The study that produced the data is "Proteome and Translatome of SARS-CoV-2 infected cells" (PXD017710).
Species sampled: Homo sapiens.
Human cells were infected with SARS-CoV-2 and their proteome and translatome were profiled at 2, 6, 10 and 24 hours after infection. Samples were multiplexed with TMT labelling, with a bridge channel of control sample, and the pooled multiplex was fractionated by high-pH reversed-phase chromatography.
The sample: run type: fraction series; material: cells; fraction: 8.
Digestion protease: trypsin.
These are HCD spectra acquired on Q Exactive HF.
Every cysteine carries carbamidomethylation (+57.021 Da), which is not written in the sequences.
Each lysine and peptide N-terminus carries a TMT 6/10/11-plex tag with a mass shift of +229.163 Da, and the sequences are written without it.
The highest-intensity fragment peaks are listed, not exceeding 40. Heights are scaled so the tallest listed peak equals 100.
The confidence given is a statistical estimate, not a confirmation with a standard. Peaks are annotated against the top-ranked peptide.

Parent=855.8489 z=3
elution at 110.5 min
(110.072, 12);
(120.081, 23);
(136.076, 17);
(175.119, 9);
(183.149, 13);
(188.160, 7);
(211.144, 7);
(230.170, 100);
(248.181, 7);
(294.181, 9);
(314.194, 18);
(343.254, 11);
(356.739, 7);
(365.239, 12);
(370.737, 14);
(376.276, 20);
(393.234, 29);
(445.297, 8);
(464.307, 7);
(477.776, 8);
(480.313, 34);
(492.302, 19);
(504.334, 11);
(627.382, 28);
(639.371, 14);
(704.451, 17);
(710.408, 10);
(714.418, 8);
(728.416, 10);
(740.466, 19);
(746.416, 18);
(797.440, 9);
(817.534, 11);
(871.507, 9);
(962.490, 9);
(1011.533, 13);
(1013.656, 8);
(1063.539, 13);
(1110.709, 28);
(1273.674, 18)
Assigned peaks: 120.081 immonium F; 136.076 immonium Y; 230.170 whole tag; 294.181 int PPV; 365.239 a1; 376.276 y1; 393.234 b1; 445.297 int SK; 464.307 a2; 492.302 b2; 504.334 y2; 639.371 b3; 704.451 y4; 710.408 b4; 728.416 b9++; 797.440 b5; 817.534 y5; 1011.533 b7; 1013.656 y7; 1110.709 y8
Peptide: YVFASVDSKPPVISLQK
Confidence in the match: 99%
Modifications: only the fixed ones
Theoretical neutral mass: 2564.5186 Da
Bonds covered: 12 of 16
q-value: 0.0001
Organism: Homo sapiens
Order not fixed by the main ion series: V6-D7, S8-K9, P11-V12, S14-L15